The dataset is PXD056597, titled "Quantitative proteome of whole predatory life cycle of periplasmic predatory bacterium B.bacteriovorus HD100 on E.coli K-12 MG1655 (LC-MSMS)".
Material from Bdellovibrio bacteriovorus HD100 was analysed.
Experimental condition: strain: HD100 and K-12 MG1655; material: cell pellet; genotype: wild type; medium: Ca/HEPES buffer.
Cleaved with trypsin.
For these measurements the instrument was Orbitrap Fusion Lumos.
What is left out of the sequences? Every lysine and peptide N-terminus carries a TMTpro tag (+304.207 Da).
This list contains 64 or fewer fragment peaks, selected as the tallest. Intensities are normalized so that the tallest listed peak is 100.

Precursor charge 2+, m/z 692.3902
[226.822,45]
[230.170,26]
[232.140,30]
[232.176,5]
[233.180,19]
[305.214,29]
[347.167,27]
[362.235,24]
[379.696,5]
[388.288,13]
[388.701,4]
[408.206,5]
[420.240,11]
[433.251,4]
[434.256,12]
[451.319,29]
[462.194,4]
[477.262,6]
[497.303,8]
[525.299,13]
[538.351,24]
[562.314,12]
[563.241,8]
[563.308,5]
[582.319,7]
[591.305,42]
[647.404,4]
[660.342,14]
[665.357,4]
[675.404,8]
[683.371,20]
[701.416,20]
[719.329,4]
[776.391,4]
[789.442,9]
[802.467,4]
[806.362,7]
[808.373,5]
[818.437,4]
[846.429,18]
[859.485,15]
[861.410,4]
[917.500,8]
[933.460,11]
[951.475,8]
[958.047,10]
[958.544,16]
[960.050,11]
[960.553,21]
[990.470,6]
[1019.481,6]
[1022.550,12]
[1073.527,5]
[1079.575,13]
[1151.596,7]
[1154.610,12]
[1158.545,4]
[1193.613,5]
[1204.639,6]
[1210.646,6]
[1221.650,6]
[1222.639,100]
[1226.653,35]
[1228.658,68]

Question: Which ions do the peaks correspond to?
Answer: y1 +K = 451.319, y2 +S = 538.351, y3 +Y = 701.416, y4 +T = 802.467, y5 +G = 859.485, y6 +Y = 1022.550, b1 +G = 362.235, b2 +Y = 525.299, b3 +G = 582.319, b4 +T = 683.371, b5 +Y = 846.429, b6 +S = 933.460, b4-18 = 665.357, a2 = 497.303, a5 = 818.437, cleaved tag = 305.214

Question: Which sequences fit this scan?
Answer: GYGTYSK (very strong, 99%)

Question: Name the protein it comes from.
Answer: Uncharacterized protein (Bd3850, Q6MGS2), residues 369 to 375.

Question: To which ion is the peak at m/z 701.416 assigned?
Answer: For m/z 701.416, the assignment is y3: the last 3 residues (YSK), charge 1+.